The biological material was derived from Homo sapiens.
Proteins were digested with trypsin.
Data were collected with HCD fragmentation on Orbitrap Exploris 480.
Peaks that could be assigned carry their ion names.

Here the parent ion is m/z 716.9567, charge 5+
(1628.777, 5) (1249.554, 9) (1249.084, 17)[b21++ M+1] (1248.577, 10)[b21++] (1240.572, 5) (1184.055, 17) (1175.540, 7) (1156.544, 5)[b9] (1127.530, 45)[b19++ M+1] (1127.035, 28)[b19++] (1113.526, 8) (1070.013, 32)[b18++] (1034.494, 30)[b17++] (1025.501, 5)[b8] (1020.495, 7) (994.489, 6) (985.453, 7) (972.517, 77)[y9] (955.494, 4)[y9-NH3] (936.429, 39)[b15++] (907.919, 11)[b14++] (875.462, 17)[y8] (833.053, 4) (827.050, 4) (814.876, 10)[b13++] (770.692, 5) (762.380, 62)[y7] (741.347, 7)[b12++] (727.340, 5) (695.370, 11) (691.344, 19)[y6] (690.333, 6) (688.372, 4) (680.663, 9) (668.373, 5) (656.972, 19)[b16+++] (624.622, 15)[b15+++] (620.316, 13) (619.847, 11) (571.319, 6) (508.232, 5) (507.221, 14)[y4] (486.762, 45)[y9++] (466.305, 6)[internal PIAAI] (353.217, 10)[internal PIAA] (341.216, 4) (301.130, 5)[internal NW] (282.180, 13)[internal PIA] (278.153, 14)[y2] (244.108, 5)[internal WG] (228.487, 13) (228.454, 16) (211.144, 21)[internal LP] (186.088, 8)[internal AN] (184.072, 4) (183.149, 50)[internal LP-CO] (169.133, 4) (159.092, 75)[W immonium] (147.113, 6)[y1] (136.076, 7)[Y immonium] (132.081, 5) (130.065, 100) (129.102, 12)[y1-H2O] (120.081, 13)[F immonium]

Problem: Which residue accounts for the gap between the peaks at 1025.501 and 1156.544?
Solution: The two peaks differ by 131.043; this matches methionine (M), residue mass 131.040.

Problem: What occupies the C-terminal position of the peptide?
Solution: Lysine, symbol K.

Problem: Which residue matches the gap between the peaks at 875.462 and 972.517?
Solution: Subtraction gives 97.055, which matches the residue mass of proline (P) (97.053).

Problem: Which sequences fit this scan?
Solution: SKDFRDYLMSTHFWGPVANWGLPIAAINDMK
ID confidence: high

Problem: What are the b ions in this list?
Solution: b8, b9, b12, b13, b14, b15, b16, b17, b18, b19 and b21.

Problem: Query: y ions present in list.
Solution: y1, y2, y4, y6, y7, y8 and y9.

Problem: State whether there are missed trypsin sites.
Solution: missed=2; after K2 and R5.